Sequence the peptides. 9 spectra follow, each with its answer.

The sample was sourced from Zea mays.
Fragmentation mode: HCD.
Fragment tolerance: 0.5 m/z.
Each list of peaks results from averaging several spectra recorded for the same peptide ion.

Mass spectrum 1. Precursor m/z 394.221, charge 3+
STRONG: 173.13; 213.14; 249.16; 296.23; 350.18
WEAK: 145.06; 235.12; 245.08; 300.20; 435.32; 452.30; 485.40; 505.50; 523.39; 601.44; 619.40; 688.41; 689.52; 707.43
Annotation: y2 213.14 | y3 350.18 | y6 619.40 | b2 249.16 | y7-H2O 688.41 | y7-H2O 13C 689.52
Possible sequences: {"TFLLSLVGHGH": "90%"}
Monoisotopic mass: 1179.6400 Da

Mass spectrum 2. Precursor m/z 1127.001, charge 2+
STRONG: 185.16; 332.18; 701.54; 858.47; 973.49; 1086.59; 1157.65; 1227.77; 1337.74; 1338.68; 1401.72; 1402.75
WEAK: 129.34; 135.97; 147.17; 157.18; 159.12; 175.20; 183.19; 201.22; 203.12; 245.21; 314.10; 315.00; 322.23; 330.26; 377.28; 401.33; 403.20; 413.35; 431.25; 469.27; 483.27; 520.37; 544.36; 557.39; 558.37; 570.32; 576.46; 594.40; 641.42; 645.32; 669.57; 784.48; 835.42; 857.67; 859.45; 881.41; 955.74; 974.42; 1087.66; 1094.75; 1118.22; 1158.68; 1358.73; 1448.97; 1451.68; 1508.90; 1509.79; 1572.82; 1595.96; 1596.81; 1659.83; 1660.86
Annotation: y2 322.23 | y3 469.27 | y4 570.32 | y5 641.42 | y7 858.47 | y8 973.49 | y9 1086.59 | y10 1157.65 | y12 1401.72 | y12^2 701.54 | y14 1572.82 | y15 1659.83 | b2 203.12 | b3 332.18 | b4 431.25 | b5 594.40 | y1-H2O 157.18 | y6-NH3 784.48 | b2-H2O 185.16 | b4-H2O 413.35 | b5-H2O 576.46 | b8-NH3 835.42 | a4 403.20 | y1 or a2 175.20 | parent-H2O^2 1118.22 | y7 13C 859.45 | y8 13C 974.42 | y9 13C 1087.66 | y10 13C 1158.68 | y12 13C 1402.75 | y15 13C 1660.86
Possible sequences: {"TTEVYSGNPM(ox)AIDGC(cam)ATFFR": "99%"}
Monoisotopic mass: 2251.9878 Da

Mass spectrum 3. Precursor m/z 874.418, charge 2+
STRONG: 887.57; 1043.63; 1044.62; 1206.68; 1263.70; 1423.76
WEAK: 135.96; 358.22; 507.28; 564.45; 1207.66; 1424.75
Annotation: y4 564.45 | y6 887.57 | y8 1043.63 | y9 1206.68 | y10 1263.70 | y11 1423.76 | y8 13C 1044.62 | y9 13C 1207.66 | y11 13C 1424.75
Possible sequences: {"VAGPC(cam)GYGVC(cam)YLYLR": "90%"}
Monoisotopic mass: 1746.8222 Da

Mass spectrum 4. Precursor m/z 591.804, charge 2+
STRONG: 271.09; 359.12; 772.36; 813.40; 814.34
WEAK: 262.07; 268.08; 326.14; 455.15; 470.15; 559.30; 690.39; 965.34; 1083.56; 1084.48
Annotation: y2 262.07 | y3 359.12 | y7 813.40 | y11 1083.56 | y4-H2O 470.15 | a4 271.09 | y7 13C 814.34 | y11 13C 1084.48
Possible sequences: {"VGAAAPVEEPDK": "90%"}
Monoisotopic mass: 1181.5928 Da

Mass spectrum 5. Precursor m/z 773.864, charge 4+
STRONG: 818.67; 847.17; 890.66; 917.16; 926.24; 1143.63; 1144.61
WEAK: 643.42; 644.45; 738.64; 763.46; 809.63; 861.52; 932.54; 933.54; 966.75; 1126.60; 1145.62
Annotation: y5 643.42 | y7 861.52 | y8 932.54 | y10 1143.63 | b17^2 818.67 | b18^2 847.17 | b19^2 890.66 | b20^2 926.24 | y10-NH3 1126.60 | b15-H2O^2 738.64 | b17-H2O^2 809.63 | b20-H2O^2 917.16 | b21-H2O^2 966.75 | y8 13C 933.54 | y10 13C 1144.61
Possible sequences: {"SPLDTNGHGTHTSSTAAGSAVPNAAFFDYAK": "90%"}
Monoisotopic mass: 3091.4272 Da

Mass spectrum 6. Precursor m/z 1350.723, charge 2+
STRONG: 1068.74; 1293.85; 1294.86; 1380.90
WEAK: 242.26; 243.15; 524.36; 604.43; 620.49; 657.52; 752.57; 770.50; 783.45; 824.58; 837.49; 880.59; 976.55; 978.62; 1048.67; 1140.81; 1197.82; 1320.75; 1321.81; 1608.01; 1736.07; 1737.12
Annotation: y6 657.52 | y7 770.50 | y10 1068.74 | y13 1293.85 | y14 1380.90 | y16 1608.01 | y17 1736.07 | b11 1320.75 | y7-H2O 752.57 | y13 13C 1294.86 | b11 13C 1321.81 | y17 13C 1737.12
Possible sequences: {"TLLQM(ox)NTFQNISPGAPNSLLQVAVK": "90%"}
Monoisotopic mass: 2699.4316 Da

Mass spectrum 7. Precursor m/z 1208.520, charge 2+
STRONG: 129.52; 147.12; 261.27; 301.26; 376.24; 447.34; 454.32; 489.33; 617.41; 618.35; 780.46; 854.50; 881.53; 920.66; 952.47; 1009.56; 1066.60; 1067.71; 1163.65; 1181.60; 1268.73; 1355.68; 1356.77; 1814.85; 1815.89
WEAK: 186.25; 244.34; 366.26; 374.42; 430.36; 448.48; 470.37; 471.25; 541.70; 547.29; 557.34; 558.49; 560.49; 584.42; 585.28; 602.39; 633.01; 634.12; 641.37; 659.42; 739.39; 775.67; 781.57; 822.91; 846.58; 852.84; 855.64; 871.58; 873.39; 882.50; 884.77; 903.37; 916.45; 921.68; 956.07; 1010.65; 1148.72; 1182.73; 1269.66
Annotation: y1 147.12 | y2 261.27 | y3 376.24 | y4 447.34 | y5 560.49 | y6 617.41 | y7 780.46 | y8 881.53 | y9 952.47 | y10 1009.56 | y11 1066.60 | y12 1181.60 | y13 1268.73 | y14 1355.68 | y18 1814.85 | b4 374.42 | b5 489.33 | b6 602.39 | b7 659.42 | b11 1148.72 | y4-NH3 430.36 | y12-H2O 1163.65 | b5-H2O 471.25 | b6-H2O 584.42 | b7-H2O 641.37 | b9-NH3 916.45 | y4 13C 448.48 | y6 13C 618.35 | y7 13C 781.57 | y8 13C 882.50 | y10 13C 1010.65 | y11 13C 1067.71 | y12 13C 1182.73 | y13 13C 1269.66 | y14 13C 1356.77 | y18 13C 1815.89
Possible sequences: {"STANDIGNC(cam)QSSN(deam)GGATYGIADNK": "99%"}
Monoisotopic mass: 2415.0245 Da

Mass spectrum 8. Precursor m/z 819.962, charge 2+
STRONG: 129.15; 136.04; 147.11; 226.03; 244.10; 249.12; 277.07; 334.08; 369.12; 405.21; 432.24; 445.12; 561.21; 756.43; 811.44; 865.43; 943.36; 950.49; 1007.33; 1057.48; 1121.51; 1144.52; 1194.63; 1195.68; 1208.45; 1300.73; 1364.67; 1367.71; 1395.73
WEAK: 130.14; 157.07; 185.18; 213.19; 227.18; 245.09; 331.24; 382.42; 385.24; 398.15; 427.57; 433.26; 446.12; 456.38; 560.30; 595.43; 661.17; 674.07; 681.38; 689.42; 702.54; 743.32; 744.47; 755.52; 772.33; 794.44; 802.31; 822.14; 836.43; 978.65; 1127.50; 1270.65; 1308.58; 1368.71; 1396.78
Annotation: y1 147.11 | y2 244.10 | y3 331.24 | y4 445.12 | y5 560.30 | y6 661.17 | y13 1270.65 | b2 213.19 | b3 369.12 | b7 681.38 | b8 794.44 | b9 865.43 | b10 978.65 | b12 1194.63 | b13 1308.58 | b14 1395.73 | y2-H2O 226.03 | a2 185.18 | a14 1367.71 | parent-H2O^2 811.44 | b12 13C 1195.68 | b14 13C 1396.78
Possible sequences: {"VLRPGGTIALTDNSPK": "99%"}
Monoisotopic mass: 1637.9101 Da

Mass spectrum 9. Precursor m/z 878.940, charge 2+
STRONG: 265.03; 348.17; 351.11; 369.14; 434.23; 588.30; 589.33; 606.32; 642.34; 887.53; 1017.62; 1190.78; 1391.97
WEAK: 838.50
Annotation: y5 588.30 | y9 1017.62 | y13 1391.97 | b2 265.03 | y8-NH3 887.53 | b3-H2O 348.17 | b4-H3PO4 369.14 | b7-H3PO4 642.34
Possible sequences: {"S(ph)PTTTTAIQSTIQSIK": "85%", "none of these": "15%"}
Monoisotopic mass: 1755.8656 Da